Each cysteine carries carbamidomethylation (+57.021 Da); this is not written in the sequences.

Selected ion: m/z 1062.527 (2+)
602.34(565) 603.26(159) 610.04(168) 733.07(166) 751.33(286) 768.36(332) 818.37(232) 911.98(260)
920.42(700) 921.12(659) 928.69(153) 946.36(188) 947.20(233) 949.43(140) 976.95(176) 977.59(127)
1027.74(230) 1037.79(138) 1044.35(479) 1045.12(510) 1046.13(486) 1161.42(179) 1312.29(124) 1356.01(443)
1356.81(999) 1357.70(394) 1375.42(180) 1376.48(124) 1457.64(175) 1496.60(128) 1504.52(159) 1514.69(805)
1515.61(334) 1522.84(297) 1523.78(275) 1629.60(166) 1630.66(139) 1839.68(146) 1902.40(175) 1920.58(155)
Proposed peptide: GNLPLDGTPTIVQSEPWDGK (high, 99%)
Modifications: none
Calculated mass: 2123.0535 Da
Share of listed intensity explained: 62%
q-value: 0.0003
Precursor neutral mass: 2123.039 Da
Identified fragments: 602.34 (y5), 818.37 (y7), 946.36 (y8), 1045.12 (y9), 1356.81 (y12), 1457.64 (y13), 1514.69 (y14), 1629.60 (y15), 1839.68 (y17), 920.42 (y17^2), 976.95 (y18^2), 610.04 (b6), 768.36 (b8), 1522.84 (b15), 1496.60 (y14-18), 751.33 (b8-17), 949.43 (b10-17), 603.26 (y5 isotope), 1357.70 (y12 isotope), 1515.61 (y14 isotope), 1523.78 (b15 isotope), 1630.66 (y15 isotope)

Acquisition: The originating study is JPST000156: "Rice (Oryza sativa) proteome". Taxon: Oryza sativa. The sample: material: undifferentiated cultured cells; extract: tryptic digest; fraction: IEF fraction 1. For digestion, trypsin was used. The mass spectrometer used for acquisition was LTQ Orbitrap. Fragment tolerance: 0.5 m/z.